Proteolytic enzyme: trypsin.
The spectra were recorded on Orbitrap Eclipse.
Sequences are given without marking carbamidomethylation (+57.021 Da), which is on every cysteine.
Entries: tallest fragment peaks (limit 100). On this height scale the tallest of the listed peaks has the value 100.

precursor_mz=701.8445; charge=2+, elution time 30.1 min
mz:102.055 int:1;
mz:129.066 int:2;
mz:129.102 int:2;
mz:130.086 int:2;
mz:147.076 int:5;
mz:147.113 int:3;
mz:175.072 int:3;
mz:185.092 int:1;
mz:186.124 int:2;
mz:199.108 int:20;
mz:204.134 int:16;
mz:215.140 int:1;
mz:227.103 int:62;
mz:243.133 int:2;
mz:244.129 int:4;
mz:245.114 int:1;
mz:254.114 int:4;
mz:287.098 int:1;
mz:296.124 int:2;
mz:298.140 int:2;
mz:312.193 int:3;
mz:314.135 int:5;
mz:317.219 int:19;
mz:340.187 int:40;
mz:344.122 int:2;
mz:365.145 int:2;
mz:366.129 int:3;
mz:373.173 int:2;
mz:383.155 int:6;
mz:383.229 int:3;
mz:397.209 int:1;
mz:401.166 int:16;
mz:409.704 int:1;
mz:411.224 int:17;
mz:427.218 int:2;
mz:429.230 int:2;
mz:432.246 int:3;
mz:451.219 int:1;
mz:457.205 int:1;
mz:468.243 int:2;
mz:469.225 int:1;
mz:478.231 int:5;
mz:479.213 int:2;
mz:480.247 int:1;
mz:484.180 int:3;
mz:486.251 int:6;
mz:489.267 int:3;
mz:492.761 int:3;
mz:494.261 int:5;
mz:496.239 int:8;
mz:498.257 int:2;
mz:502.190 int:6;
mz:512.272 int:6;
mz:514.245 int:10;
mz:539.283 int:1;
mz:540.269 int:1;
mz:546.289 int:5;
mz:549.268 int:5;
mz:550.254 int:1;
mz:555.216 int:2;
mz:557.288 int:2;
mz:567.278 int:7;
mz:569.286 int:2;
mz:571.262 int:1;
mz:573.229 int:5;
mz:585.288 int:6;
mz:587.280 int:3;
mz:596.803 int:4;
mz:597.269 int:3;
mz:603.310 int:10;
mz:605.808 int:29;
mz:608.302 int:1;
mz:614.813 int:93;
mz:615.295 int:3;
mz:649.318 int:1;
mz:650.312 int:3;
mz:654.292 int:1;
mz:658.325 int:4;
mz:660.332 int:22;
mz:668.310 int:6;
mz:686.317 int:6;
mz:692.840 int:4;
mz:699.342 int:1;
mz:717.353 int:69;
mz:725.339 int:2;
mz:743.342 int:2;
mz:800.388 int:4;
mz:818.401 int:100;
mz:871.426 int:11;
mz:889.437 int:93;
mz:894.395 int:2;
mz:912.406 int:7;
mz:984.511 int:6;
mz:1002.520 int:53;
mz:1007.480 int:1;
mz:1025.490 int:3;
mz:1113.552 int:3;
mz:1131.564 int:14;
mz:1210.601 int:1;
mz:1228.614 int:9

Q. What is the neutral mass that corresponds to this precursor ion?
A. Subtract 1.00728 from the m/z and multiply the result by 2: 1401.674 Da.

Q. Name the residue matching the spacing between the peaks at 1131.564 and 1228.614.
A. The gap is 97.050, which matches proline (P), residue mass 97.053.

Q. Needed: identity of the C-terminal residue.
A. Lysine (K)

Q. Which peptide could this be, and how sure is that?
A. SSPELATGGGGGDIGK
Confidence in the match: 99%
Alternative assignments: n/a

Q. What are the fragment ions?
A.
102.055 → imm. E
129.102 → y1-H2O
130.086 → y1-NH3
147.076 → a2
147.113 → y1
175.072 → b2
185.092 → internal SP
186.124 → y2-H2O
199.108 → internal PE-CO
204.134 → y2
215.140 → internal EL-CO
227.103 → internal PE
243.133 → internal EL
244.129 → a3
254.114 → b3-H2O
287.098 → internal GGGD
296.124 → internal SPE-H2O
314.135 → internal SPE
317.219 → y3
340.187 → internal PEL
373.173 → a4
383.155 → b4-H2O
401.166 → b4
409.704 → y10++
411.224 → internal PELA
427.218 → internal SPEL
432.246 → y4
489.267 → y5
492.761 → y12-H2O++
496.239 → b5-H2O
512.272 → internal PELAT
546.289 → y6
567.278 → b6-H2O
585.288 → b6
603.310 → y7
605.808 → y14-H2O++
614.813 → y14++
649.318 → y15-H2O++
658.325 → y15++
660.332 → y8
692.840 → prec-H2O++
699.342 → y9-H2O
717.353 → y9
818.401 → y10
871.426 → y11-H2O
889.437 → y11
984.511 → y12-H2O
1002.520 → y12
1113.552 → y13-H2O
1131.564 → y13
1210.601 → y14-H2O
1228.614 → y14